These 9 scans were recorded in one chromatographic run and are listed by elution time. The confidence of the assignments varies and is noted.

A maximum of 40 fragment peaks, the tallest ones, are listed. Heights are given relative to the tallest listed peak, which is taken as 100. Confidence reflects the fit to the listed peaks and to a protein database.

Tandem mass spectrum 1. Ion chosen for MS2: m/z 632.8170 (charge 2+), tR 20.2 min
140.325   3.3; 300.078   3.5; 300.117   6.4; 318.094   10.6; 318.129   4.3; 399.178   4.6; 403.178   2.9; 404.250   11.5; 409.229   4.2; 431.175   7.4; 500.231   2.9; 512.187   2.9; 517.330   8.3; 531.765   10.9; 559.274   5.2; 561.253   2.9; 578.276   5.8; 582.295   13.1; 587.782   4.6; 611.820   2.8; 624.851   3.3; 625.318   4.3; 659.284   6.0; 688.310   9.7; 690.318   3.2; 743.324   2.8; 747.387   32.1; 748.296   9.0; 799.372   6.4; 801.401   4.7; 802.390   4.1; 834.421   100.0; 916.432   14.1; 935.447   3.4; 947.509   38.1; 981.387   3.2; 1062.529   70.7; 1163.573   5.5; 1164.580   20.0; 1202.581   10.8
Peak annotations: b3-H2O = 300.117, internal SDD = 318.094, b3 = 318.129, y3 = 404.250, internal DISD = 431.175, b5-H2O = 500.231, y4 = 517.330, y9(2+) = 531.765, y10(2+) = 582.295, y6 = 747.387, b7 = 748.296, y7 = 834.421, y8 = 947.509, y9 = 1062.529, y10 = 1163.573
Peptide matches: {"TTDISDDLKEK": "99%"}

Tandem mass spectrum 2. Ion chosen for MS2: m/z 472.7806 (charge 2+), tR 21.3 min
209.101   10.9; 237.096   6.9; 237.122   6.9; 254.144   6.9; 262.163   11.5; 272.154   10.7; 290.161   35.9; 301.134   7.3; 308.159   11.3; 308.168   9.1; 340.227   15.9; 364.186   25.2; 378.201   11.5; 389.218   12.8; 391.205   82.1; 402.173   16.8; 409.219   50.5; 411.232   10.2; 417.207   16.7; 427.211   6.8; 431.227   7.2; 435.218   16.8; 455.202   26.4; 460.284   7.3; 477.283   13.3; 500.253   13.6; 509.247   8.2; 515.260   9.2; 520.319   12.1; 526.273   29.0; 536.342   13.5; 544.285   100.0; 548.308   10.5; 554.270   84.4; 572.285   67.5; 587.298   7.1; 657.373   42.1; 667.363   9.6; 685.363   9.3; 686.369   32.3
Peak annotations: b2 = 209.101, b3-H2O = 290.161, b3 = 308.168, internal VTY = 364.186, internal TYL = 378.201, b4-H2O = 391.205, b4 = 409.219, internal AVTY = 435.218, y4 = 536.342, a5 = 544.285, b5-H2O = 554.270, b5 = 572.285, a6 = 657.373, b6-H2O = 667.363, b6 = 685.363
Peptide matches: {"HAVTYLIK": "98%"}

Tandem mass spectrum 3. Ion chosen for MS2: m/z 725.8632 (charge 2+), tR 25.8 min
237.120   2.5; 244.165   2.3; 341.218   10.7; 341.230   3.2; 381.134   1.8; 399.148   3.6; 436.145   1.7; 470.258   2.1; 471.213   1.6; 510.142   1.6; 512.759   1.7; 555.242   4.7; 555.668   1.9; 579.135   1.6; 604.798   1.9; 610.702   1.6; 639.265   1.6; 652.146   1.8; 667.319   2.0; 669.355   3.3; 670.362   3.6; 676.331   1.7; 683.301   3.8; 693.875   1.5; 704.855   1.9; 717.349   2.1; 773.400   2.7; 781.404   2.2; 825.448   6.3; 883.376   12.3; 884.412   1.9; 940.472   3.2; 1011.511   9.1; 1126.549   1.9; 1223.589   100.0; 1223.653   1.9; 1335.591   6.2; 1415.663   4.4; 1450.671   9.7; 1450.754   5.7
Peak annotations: y2 = 244.165, y3 = 341.218, internal PDAD = 399.148, y4 = 470.258, internal PDADGV = 555.242, y13-H2O(2+) = 667.319, y6 = 669.355, y13(2+) = 676.331, b7 = 683.301, parent-NH3(2+) = 717.349, y8 = 825.448, y9 = 940.472, y10 = 1011.511, y11 = 1126.549, y12 = 1223.589
Peptide matches: {"VQPDADGVQAEPPK": "99%"}

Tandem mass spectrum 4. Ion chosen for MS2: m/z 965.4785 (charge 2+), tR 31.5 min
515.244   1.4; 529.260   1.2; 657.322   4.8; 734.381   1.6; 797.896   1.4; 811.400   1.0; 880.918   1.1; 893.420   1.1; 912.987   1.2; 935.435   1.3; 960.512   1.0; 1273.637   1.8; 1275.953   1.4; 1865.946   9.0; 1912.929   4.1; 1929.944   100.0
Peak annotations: b5 = 515.244, b7 = 657.322, y6-CH4SO = 734.381, y7 = 935.435, y10 = 1273.637, parent = 1929.944
Peptide matches: {"LGQSEAAPLQHNM(ox)NIYK": "60%"}

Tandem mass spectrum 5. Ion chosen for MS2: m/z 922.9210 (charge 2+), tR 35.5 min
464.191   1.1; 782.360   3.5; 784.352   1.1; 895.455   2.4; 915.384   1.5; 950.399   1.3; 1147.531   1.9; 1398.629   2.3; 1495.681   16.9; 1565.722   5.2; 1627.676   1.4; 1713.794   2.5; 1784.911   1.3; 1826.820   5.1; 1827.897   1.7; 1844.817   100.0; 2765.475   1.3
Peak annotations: internal PHND = 464.191, y6 = 782.360, y7 = 895.455, b8 = 950.399, y9 = 1147.531, y11 = 1398.629, y12 = 1495.681, y14 = 1713.794
Peptide matches: {"MFAPHNDHITFAC(cam)QR": "90%"}

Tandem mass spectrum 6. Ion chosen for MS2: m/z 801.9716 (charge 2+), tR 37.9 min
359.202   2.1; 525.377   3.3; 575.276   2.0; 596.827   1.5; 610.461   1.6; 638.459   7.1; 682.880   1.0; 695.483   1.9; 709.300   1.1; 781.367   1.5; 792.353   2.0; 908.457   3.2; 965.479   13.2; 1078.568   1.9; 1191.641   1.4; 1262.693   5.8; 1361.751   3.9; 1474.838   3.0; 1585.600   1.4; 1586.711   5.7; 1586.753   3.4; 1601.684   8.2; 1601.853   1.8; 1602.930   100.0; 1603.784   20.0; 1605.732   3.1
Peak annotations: y3 = 359.202, b5 = 525.377, y5 = 575.276, a6 = 610.461, b6 = 638.459, b7 = 695.483, y8 = 908.457, y9 = 965.479, y10 = 1078.568, y11 = 1191.641, y12 = 1262.693, y13 = 1361.751, y14 = 1474.838, parent = 1602.930
Peptide matches: {"KLVALIGPHVSEPSR": "99%"}

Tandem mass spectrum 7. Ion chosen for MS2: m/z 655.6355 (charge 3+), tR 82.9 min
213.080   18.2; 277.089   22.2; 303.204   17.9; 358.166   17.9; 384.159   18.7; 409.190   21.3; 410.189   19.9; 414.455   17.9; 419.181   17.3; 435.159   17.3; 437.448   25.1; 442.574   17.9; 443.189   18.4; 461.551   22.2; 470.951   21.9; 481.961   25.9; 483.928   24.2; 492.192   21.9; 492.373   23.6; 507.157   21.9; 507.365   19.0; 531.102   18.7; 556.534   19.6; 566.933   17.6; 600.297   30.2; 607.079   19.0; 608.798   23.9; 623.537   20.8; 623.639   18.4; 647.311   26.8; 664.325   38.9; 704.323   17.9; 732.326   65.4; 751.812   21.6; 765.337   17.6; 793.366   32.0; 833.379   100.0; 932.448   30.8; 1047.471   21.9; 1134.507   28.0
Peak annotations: y5 = 647.311, b6 = 732.326, y7 = 833.379, y8 = 932.448, y9 = 1047.471, y10 = 1134.507
Peptide matches: {"DNIEM(ox)IVSDVGEEANWK": "90%"}

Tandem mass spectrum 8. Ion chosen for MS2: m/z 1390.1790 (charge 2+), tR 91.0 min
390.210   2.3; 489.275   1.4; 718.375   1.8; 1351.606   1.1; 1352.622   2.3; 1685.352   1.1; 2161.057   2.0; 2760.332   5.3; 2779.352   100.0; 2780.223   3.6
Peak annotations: y3 = 390.210, y4 = 489.275, b6 = 718.375, y20 = 2161.057, parent = 2779.352
Peptide matches: {"NLDLYVFGVGDDVNQEDINGLVSQR": "60%"}

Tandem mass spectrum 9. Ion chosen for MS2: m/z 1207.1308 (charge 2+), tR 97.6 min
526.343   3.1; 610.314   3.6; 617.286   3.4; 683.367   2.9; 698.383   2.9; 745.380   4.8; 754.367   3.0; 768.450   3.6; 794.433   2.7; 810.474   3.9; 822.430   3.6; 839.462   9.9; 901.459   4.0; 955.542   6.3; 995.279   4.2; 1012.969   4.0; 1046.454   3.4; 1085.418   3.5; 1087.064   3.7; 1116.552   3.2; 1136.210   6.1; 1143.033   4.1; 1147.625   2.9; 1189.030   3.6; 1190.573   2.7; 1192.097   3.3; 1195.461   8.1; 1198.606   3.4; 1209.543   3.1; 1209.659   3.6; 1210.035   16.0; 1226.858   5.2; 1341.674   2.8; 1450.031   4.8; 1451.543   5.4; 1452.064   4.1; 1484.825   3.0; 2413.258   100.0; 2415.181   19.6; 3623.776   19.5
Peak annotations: b8-NH3 = 822.430, b8 = 839.462, y10 = 1116.552, parent-NH3(2+) = 1198.606, parent = 2413.258
Peptide matches: {"LQGLLNEAPLTFPPVDIFDEGK": "60%"}

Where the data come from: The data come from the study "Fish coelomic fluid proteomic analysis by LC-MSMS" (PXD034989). Digestion of the proteins employed trypsin. Acquisition instrument: timsTOF Pro.